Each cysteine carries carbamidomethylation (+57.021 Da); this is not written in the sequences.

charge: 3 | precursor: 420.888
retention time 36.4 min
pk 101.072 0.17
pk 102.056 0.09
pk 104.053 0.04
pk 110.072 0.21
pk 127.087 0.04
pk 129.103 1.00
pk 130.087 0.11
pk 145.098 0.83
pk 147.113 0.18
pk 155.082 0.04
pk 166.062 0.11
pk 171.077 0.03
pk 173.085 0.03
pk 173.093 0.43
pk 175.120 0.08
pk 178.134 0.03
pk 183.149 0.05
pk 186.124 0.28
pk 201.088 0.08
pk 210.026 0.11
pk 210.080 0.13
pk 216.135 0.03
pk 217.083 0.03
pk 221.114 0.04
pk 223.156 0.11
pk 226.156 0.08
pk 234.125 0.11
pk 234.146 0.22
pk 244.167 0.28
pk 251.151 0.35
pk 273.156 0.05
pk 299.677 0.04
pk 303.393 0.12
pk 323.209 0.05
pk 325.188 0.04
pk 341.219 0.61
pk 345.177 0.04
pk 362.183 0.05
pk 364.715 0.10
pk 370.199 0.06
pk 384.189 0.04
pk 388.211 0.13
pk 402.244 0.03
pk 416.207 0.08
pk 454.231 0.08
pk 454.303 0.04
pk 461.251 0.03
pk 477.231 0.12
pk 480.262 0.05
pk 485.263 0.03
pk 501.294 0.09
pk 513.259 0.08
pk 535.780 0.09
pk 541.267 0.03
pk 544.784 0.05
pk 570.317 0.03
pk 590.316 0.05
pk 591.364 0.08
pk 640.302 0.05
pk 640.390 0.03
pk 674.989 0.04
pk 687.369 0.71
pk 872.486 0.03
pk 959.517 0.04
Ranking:
1) TAESGKPINESK - 0.99
Elemental formula: C52H89N15O21; Monoisotopic mass: 1259.6357 Da; Backbone bonds with an ion: 8 of 11; Source protein: Succinate-semialdehyde dehydrogenase (Ssadh, Q9VBP6); Species: Drosophila melanogaster; Peptide ends: one end was not made by the enzyme; Order not shown by the fragments: T1-A2, G5-K6, N9-E10
Peak annotations: 129.10 = y1-H2O, 145.10 = a2, 687.37 = y6, 173.09 = b2, 234.15 = y2, 147.11 = y1, 477.23 = y4, 130.09 = y1-NH3, 102.06 = Imm-E, 535.78 = y10-H2O²⁺, 454.23 = int(PINE), 273.16 = int(SGK), 590.32 = y5, 480.26 = y9²⁺, 544.78 = y10²⁺, 959.52 = y9, 155.08 = b2-H2O, 345.18 = y3-H2O, 325.19 = int(PIN), 541.27 = int(PINES), 216.14 = y2-H2O, 872.49 = y8

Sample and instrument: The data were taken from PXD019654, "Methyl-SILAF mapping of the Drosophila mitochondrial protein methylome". Sample origin: Drosophila melanogaster. Digestion was done with trypsin. Peptides were fragmented with HCD.